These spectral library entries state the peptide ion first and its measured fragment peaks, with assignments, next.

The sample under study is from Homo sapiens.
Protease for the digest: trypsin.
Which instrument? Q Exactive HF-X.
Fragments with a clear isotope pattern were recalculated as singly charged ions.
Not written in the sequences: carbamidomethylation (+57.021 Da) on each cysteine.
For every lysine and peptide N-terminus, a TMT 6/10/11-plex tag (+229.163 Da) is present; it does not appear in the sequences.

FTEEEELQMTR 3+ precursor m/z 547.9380
101.0712 : 7 [immonium Q]
102.0552 : 49 [immonium E]
110.0716 : 49
112.0872 : 4 [immonium R-NH3]
115.0870 : 3
116.0709 : 4
120.0811 : 11 [immonium F]
132.0812 : 3
136.0761 : 7
144.0773 : 3
156.1237 : 3
158.0929 : 10 [y(1)-NH3]
167.0820 : 6
167.0933 : 3
173.1502 : 5
175.1196 : 37 [y(1)]
176.1601 : 3
184.1086 : 2
186.1535 : 4
188.1603 : 5
195.0773 : 2
195.0882 : 4
197.1291 : 5
213.0876 : 3
214.3271 : 6
215.1398 : 3
225.1242 : 4
230.1711 : 100 [cleaved tag]
231.0985 : 3
233.0963 : 3
237.1688 : 3
241.0827 : 15
242.1507 : 7
248.1816 : 8
259.0936 : 7
259.1414 : 12 [y(2)-NH3]
276.1678 : 14 [y(2)]
301.2447 : 3
313.2445 : 4
329.2408 : 6
330.2713 : 4
343.2551 : 2
349.2451 : 10 [a(1)]
352.1147 : 3
353.1830 : 3
376.2768 : 27
377.2399 : 25 [b(1)]
385.2577 : 12
390.1820 : 5 [y(3)-NH3]
407.2082 : 25 [y(3)]
430.2876 : 7
434.2615 : 5
446.2459 : 3
447.3145 : 4
450.2920 : 4 [a(2)]
460.2776 : 11 [b(2)-H2O]
473.3305 : 24
478.2878 : 21 [b(2)]
504.3732 : 3
517.2568 : 6 [y(4)-H2O]
518.2397 : 14 [y(8)^2]
535.2673 : 34 [y(4)]
543.3718 : 6
563.3054 : 4
579.3358 : 13 [a(3)]
589.3206 : 3 [b(3)-H2O]
607.3310 : 38 [b(3)]
618.4164 : 5
648.3516 : 23 [y(5)]
656.4575 : 3
708.3799 : 13 [a(4)]
730.3838 : 3
736.3744 : 34 [b(4)]
759.3833 : 4 [y(6)-H2O]
777.3942 : 10 [y(6)]
786.5270 : 2
803.5056 : 6
837.4229 : 10 [a(5)]
860.5258 : 3
865.4173 : 9 [b(5)]
866.4203 : 15
876.5580 : 7
886.5432 : 4
904.5535 : 21
907.4406 : 2
958.6286 : 5
966.4658 : 3 [a(6)]
967.4687 : 4
973.6107 : 4
989.6425 : 14
994.4591 : 5 [b(6)]
995.4634 : 9
1017.6374 : 27
1031.6302 : 12
1088.7109 : 6
1094.7144 : 15
1096.6823 : 3
1116.7070 : 16
1229.7932 : 5
1288.7747 : 4
Certainty: almost certain, 99%

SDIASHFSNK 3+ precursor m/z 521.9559
101.0712 : 2
102.0552 : 5
104.0531 : 3
110.0716 : 100 [immonium H]
111.0556 : 1
112.0872 : 2
115.0869 : 2
116.0710 : 1
120.0811 : 17 [immonium F]
136.0762 : 5
156.1236 : 1
158.0929 : 3
158.1365 : 1
163.0983 : 1
167.0820 : 2
167.0932 : 1
173.1500 : 2
175.1195 : 16
175.1569 : 1
176.1601 : 2
179.0933 : 3
183.1499 : 3
185.0928 : 1
186.1535 : 2
188.1605 : 2
197.1038 : 5 [int(SH-CO)]
201.1239 : 1
207.0887 : 1 [int(SH-H2O)]
208.0722 : 1
211.1446 : 2
214.4909 : 6
225.0988 : 4 [int(SH)]
229.1675 : 2
230.1710 : 50 [cleaved tag]
244.1500 : 2
247.1977 : 2
248.1815 : 10
257.1406 : 3 [int(HF-CO)]
276.1674 : 2
285.1356 : 4 [int(HF)]
313.2444 : 2
317.2044 : 2 [b(1)]
330.2716 : 1
343.2554 : 4
359.2148 : 1
367.2305 : 4
376.2767 : 15 [y(1)]
397.7229 : 2
409.2208 : 2 [int(IASH)]
422.2386 : 1 [y(5)-H2O^2]
426.2476 : 6
432.2304 : 29 [b(2)]
473.2937 : 2 [y(2)-NH3]
487.3083 : 3
489.2448 : 2
490.3203 : 10 [y(2)]
505.3199 : 1
506.3192 : 6
517.3210 : 3 [a(3)]
545.3151 : 17 [b(3)]
555.2905 : 2
559.3427 : 1 [y(3)-H2O]
577.2790 : 1
577.3525 : 34 [y(3)]
588.3585 : 3 [a(4)]
616.3522 : 29 [b(4)]
637.3608 : 1
638.3613 : 4
656.3764 : 1
673.3740 : 1
675.3901 : 10 [a(5)]
684.3342 : 2
685.3740 : 20 [b(5)-H2O]
703.3848 : 35 [b(5)]
706.4117 : 1 [y(4)-H2O]
724.4214 : 21 [y(4)]
785.4175 : 1
798.4212 : 3
812.4487 : 9 [a(6)]
822.4335 : 4 [b(6)-H2O]
840.4445 : 7 [b(6)]
861.4810 : 2 [y(5)]
1563.8575 : 1 [precursor]
1928.1744 : 1
Certainty: almost certain, 99%

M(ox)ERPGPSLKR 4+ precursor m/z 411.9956
110.0715 : 6
112.0871 : 6 [immonium R-NH3]
113.0710 : 1
115.0868 : 4
116.0708 : 3
120.0810 : 1
140.0822 : 2
155.0819 : 2
158.0927 : 4 [y(1)-NH3]
173.1499 : 1
175.1194 : 19 [y(1)]
203.1836 : 1
215.1842 : 2
226.1190 : 1
230.1708 : 22 [cleaved tag]
236.6637 : 2
248.1814 : 3
251.1144 : 2
285.2131 : 2
313.2080 : 3
313.2443 : 1
315.2603 : 2
358.2297 : 2
376.2768 : 4
377.2037 : 1 [b(1)]
379.7404 : 2
386.2584 : 2
388.2402 : 5
414.2552 : 1
441.2682 : 2
442.2514 : 3 [b(2)-CH4SO]
459.2775 : 4
468.7597 : 5
472.3465 : 1
485.9532 : 1
486.7612 : 1
515.3512 : 4 [y(2)-NH3]
523.2767 : 1
526.3199 : 3
553.3309 : 2
554.8214 : 1
556.3300 : 2
570.3579 : 3
581.3261 : 4
598.3524 : 11 [b(3)-CH4SO]
598.3613 : 2
604.3584 : 2
633.8594 : 2
662.3508 : 2 [b(3)]
752.4269 : 5 [b(5)-CH4SO]
816.4251 : 3 [b(5)]
822.9865 : 5 [precursor^2]
826.4946 : 2
828.5024 : 3
829.5472 : 11 [y(5)]
886.5690 : 15 [y(6)]
896.5731 : 1
908.5183 : 3
912.5474 : 1
918.5016 : 2
940.5830 : 2
966.5935 : 2 [y(7)-NH3]
981.6070 : 4
983.6219 : 44 [y(7)]
1000.5097 : 2 [b(7)]
1020.5968 : 3
1033.6783 : 2
1037.6328 : 4
1076.7111 : 3
1078.7166 : 2
1138.7129 : 29
1194.7322 : 4
1221.7344 : 4
1250.7518 : 2 [y(9)-H2O]
1251.7380 : 3 [y(9)-NH3]
1268.7666 : 12 [y(9)]
1270.7421 : 3
1322.7678 : 4
1336.8033 : 1
1351.8031 : 5
1378.8606 : 17
1395.8546 : 2
1405.8105 : 2
1406.8602 : 6 [b(9)-CH4SO]
1408.8177 : 5
1423.8416 : 55
1452.8411 : 4 [b(9)-H2O]
1481.9210 : 4
1482.8668 : 3
1484.8727 : 2
1487.8416 : 3
1494.9301 : 21
1507.9427 : 1
1509.8801 : 1
1521.9167 : 5
1553.9436 : 4
1562.9570 : 2
1580.9666 : 100
1629.9414 : 4
1645.1034 : 2
Certainty: almost certain, 99%

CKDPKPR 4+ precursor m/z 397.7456
110.0715 : 8
112.0871 : 6 [immonium R-NH3]
113.0711 : 1
113.1076 : 2
113.1156 : 5
115.0868 : 4
116.0708 : 2
134.0766 : 2
136.0759 : 1
140.0821 : 3
141.1026 : 2
157.1259 : 1
158.0927 : 6 [y(1)-NH3]
173.1501 : 2
175.1194 : 18 [y(1)]
186.1533 : 2
188.1600 : 3
212.1399 : 3
214.4641 : 6
223.1711 : 1
227.1383 : 1
230.1708 : 52 [cleaved tag]
247.1970 : 2
248.1818 : 2
252.1351 : 2
255.1458 : 13 [y(2)-NH3]
258.6897 : 4
272.1725 : 7 [y(2)]
272.6870 : 3
299.2188 : 3
307.2183 : 4
313.2444 : 3
321.2143 : 2
330.2714 : 3
342.7346 : 4
363.2443 : 1
367.2301 : 2
372.2479 : 1
376.2766 : 6
386.2610 : 18
390.2021 : 2 [b(1)]
392.7596 : 1
407.7609 : 1
429.2665 : 2
429.3033 : 2
431.7474 : 29 [b(3)^2]
452.3244 : 2
455.3188 : 6
458.2999 : 2
460.2625 : 2
472.9635 : 2
486.3042 : 7
487.8082 : 3
500.3026 : 4
501.8016 : 2
516.3724 : 1
526.3564 : 1
544.3668 : 4
546.3827 : 3
559.4355 : 3
569.3579 : 11
572.3664 : 8
587.4306 : 2
612.4037 : 8 [y(3)-NH3]
633.3259 : 2
633.3778 : 2
704.3629 : 2
705.3615 : 11
707.3702 : 6
708.3695 : 10
709.4575 : 2 [y(4)-NH3]
719.4656 : 1 [a(2)]
726.4839 : 100 [y(4)]
747.4610 : 2 [b(2)]
790.5025 : 18
863.4901 : 48
904.6442 : 3
1057.6620 : 1
1091.6952 : 2
1128.7279 : 19
1132.7321 : 1
1159.6681 : 1
1192.7327 : 6
1204.7388 : 3
1218.8169 : 6
1246.8113 : 8
1274.7664 : 19
1278.7896 : 10
1280.7817 : 9
1288.7993 : 6 [a(5)]
1289.8589 : 12
1294.7920 : 2
1316.7963 : 4 [b(5)]
1317.8591 : 4
1359.8552 : 5
1417.8676 : 2
1430.8925 : 22
1432.8984 : 57
1447.9143 : 4
1589.0208 : 41
Certainty: almost certain, 98%

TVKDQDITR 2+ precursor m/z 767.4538
112.0871 : 2 [immonium R-NH3]
155.1263 : 3
156.1234 : 3
158.0927 : 1 [y(1)-NH3]
158.1301 : 1
158.1365 : 2
159.1334 : 1
173.1499 : 2
175.1193 : 17 [y(1)]
175.1566 : 1
176.1599 : 2
186.1534 : 1
188.1601 : 1
230.1707 : 15 [cleaved tag]
259.1408 : 3 [y(2)-NH3]
276.1673 : 3 [y(2)]
287.1923 : 1
303.2235 : 2 [a(1)]
331.2184 : 4 [b(1)]
389.2515 : 26 [y(3)]
430.2870 : 2 [b(2)]
504.2786 : 1 [y(4)]
614.3266 : 2 [y(5)-H2O]
615.3090 : 2 [y(5)-NH3]
632.3375 : 21 [y(5)]
680.4023 : 1 [b(8)^2]
745.4435 : 7
747.3652 : 2 [y(6)]
749.9380 : 1
758.4501 : 4 [precursor-H2O^2]
787.5459 : 3 [b(3)]
803.5740 : 1
902.5732 : 19 [b(4)]
988.5338 : 2
991.5435 : 1
1030.6337 : 2 [b(5)]
1073.6748 : 1
1101.6196 : 2
1104.6243 : 3 [y(7)]
1145.6592 : 32 [b(6)]
1203.6919 : 3 [y(8)]
1258.7433 : 4 [b(7)]
1304.7394 : 4
1316.7390 : 1
1318.7487 : 2
1334.7555 : 2
1343.7430 : 1
1358.7554 : 7
1361.7592 : 5
1375.7740 : 17
1377.7960 : 5
1378.7841 : 32
1473.8713 : 7
1499.8566 : 1
1516.8802 : 13
1533.9041 : 100 [precursor]
Certainty: almost certain, 99%

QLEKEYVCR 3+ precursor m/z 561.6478
102.0552 : 4 [immonium E]
110.0715 : 12
112.0508 : 2
112.0871 : 8 [immonium R-NH3]
113.0712 : 2
115.0868 : 3
116.0708 : 4
120.0811 : 5
133.0434 : 5 [immonium C(cam)]
136.0761 : 16 [immonium Y]
155.1263 : 3
156.1237 : 2
157.1087 : 2 [y(1)-H2O]
158.0929 : 7 [y(1)-NH3]
158.1307 : 2
158.1364 : 3
171.0768 : 2
173.1501 : 7
175.1194 : 33 [y(1)]
175.1568 : 3
176.1602 : 4
186.1534 : 5
188.1602 : 5
201.1000 : 1
203.0601 : 2
214.3721 : 5
214.3809 : 2
229.1675 : 2
230.1709 : 62 [cleaved tag]
247.1972 : 3
248.1811 : 2
272.1724 : 3
275.1181 : 2
301.0974 : 2
313.2444 : 2
318.1239 : 11 [y(2)-NH3]
329.2395 : 2
330.2345 : 7 [a(1)]
330.2704 : 2
335.1505 : 4 [y(2)]
344.2140 : 2
358.2297 : 15 [b(1)]
376.2767 : 5
386.2609 : 2
390.2014 : 2
434.2188 : 3 [y(3)]
438.7737 : 2
443.3197 : 2 [a(2)]
471.3146 : 5 [b(2)]
475.2311 : 3
487.3083 : 4
492.2576 : 2
500.3217 : 1
512.8377 : 1
598.2875 : 2
600.3579 : 6 [b(3)]
605.3420 : 1
617.3838 : 2
726.3265 : 3 [y(5)]
741.4179 : 2
929.6219 : 2 [a(4)]
932.5420 : 1
957.6161 : 10 [b(4)]
965.5780 : 2
967.5867 : 2
995.6138 : 3
1007.6407 : 1
1052.6342 : 2
1058.6617 : 11 [a(5)]
1083.5853 : 7 [y(6)]
1086.6586 : 34 [b(5)]
1094.6042 : 2
1162.6707 : 2
1168.5840 : 3
1171.5938 : 2
1193.5591 : 8
1212.6273 : 4 [y(7)]
1221.7281 : 18 [a(6)]
1231.7004 : 2
1249.7231 : 22 [b(6)]
1298.6541 : 2
1320.7961 : 3 [a(7)]
1325.7117 : 12 [y(8)]
1348.7920 : 7 [b(7)]
1351.6575 : 5
1355.6686 : 4
1366.6794 : 2
1368.6815 : 18
1372.7023 : 8
1374.6938 : 8
1434.7965 : 1
1437.8103 : 1
1453.7701 : 8
1507.7809 : 6
1510.7913 : 9
1525.8093 : 100
1527.9822 : 1
1591.9255 : 6
1665.9102 : 3
1682.9341 : 93 [precursor]
Certainty: almost certain, 99%